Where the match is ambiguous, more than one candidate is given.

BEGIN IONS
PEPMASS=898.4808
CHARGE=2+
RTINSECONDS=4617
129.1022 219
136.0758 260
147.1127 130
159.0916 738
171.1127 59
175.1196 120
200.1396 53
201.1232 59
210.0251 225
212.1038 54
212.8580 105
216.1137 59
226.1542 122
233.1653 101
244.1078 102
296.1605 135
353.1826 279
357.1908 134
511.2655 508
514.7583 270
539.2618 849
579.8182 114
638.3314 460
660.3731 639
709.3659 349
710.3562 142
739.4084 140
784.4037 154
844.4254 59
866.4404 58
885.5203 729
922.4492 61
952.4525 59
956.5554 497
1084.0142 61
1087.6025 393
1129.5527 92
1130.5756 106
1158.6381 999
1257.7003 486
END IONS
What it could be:
1. (-17.03)-QALGWVAMAPKPGPYVK | almost certain
Modified residues: cyclisation to pyroglutamate on the N-terminus; Formula: C86H130N20O20S; Theoretical neutral mass: 1794.9491 Da; Precursor error: -1.1 ppm; Source protein: Adenylyl cyclase-associated protein 1 (CAP1, Q01518); Location: 139-155; Species: Homo sapiens; Order taken from the database: Q1-L3, P10-K11, P12-V16
Fragment matches: y1-H2O at 129.10; immonium Y at 136.08; y1 at 147.11; immonium W at 159.09; internal LG at 171.11; internal GW-CO at 216.11; internal PK at 226.15; internal GW at 244.11; b3 at 296.16; b4 at 353.18; internal LGW at 357.19; a5 at 511.27; b5 at 539.26; y11 2+ at 579.82; b6 at 638.33; y6 at 660.37; b7 at 709.37; y8 at 885.52; y9 at 956.56; y10 at 1087.60; y11 at 1158.64; y12 at 1257.70

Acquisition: Organism: Homo sapiens. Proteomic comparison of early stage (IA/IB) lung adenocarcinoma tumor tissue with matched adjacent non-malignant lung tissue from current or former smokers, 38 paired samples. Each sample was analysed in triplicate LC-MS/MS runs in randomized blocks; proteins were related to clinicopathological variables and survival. Recorded for this sample: material: lung tissue; clinical group: lung adenocarcinoma tumor; method: nanoLC-MS/MS, Q Exactive Plus, data-dependent, label-free. Peptides were fragmented with HCD.